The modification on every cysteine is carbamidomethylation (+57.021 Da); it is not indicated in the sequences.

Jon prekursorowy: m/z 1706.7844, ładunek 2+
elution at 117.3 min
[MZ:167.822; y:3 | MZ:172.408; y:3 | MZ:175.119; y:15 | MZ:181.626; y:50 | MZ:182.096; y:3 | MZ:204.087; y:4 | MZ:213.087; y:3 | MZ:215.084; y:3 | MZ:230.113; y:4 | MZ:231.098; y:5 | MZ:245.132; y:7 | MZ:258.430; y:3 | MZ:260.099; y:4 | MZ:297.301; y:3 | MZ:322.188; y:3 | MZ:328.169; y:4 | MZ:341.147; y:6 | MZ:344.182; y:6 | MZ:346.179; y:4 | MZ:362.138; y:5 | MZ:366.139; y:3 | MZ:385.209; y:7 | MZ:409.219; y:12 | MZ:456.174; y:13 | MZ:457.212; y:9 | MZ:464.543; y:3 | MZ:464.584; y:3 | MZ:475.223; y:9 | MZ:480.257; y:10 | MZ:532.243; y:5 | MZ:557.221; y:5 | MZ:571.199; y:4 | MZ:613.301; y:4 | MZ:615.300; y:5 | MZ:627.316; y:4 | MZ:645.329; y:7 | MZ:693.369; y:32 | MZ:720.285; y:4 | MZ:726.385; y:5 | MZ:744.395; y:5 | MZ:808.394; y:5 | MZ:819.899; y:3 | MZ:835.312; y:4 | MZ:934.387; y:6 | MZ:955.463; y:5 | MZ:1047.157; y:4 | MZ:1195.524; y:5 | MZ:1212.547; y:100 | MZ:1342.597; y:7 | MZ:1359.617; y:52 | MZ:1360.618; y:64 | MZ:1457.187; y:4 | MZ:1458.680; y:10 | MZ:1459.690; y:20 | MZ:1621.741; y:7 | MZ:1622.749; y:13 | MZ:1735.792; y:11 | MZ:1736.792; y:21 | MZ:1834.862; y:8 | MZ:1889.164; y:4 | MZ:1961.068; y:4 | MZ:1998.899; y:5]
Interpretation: IMTELGVDPDQDTYVNYVFPCFDNVASFR
How sure: high
Intensity explained: 75% | Cleavages seen: 18 of 28 | Protein match: Leucine-rich PPR motif-containing protein, mitochondrial (Lrpprc, G3GV47) | Residues: 463-491 | Protein's organism: Cricetulus griseus | Neutral mass: 3411.554 Da | Stretches of unproven order: I1-M2, L5-G6, D8-Y14, P20-C21, N24-V25
Ions assigned: 175.119 = y1, 322.188 = y2, 409.219 = y3, 480.257 = y4, 693.369 = y6, 808.394 = y7, 955.463 = y8, 1212.547 = y10, 1359.617 = y11, 1458.680 = y12, 1621.741 = y13, 1735.792 = y14, 1834.862 = y15, 245.132 = b2, 346.179 = b3, 475.223 = b4, 645.329 = b6, 744.395 = b7, 1195.524 = y10-17, 1342.597 = y11-17, 328.169 = b3-18, 457.212 = b4-18, 627.316 = b6-18, 726.385 = b7-18, 213.087 = internal DP, 231.098 = internal TE, 341.147 = internal PDQ, 344.182 = internal TEL, 362.138 = internal MTE, 385.209 = internal LGVD, 456.174 = internal DPDQ, 557.221 = internal PDQDT, 720.285 = internal PDQDTY, 1360.618 = y11 13C, 1622.749 = y13 13C, 1736.792 = y14 13C

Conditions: The sample was prepared from Cricetulus griseus. Recorded for this sample: strain: CHO-K1GS (non-antibody producing); material: cell pellet; medium: CD FortiCHO with 4 mM L-glutamine; treatment: cycloheximide before harvest; dose: 100 µg/ml for 5 min; time: 96 h (exponential phase). The proteins had been digested by trypsin. Instrument and fragmentation method: Orbitrap Eclipse, HCD.